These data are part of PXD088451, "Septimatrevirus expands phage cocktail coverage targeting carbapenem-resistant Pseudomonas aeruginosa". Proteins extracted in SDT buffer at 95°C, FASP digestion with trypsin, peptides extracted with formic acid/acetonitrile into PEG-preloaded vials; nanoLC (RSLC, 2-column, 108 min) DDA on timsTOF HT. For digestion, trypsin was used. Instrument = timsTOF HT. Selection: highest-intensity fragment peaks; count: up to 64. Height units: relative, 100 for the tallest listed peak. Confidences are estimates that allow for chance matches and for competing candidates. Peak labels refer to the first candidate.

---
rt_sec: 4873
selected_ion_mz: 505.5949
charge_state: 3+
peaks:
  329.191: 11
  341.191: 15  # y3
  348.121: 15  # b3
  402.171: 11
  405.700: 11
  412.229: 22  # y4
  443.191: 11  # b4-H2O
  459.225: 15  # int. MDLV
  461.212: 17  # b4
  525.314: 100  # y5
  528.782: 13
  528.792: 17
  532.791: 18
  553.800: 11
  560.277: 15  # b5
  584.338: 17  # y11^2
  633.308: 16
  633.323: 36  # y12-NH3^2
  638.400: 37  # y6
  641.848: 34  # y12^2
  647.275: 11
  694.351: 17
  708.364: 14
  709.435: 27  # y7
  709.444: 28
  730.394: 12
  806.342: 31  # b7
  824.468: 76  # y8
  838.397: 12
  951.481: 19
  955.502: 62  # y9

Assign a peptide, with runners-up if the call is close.
TMDLVMDAILAGHK 0.98

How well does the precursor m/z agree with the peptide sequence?
A theoretical m/z of 505.5950 puts the error at -0.3 ppm.

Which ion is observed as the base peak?
The signal at m/z 525.314 corresponds to y5, namely the last 5 residues (LAGHK), charge 1+.

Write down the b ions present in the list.
b3, b4, b5 and b7.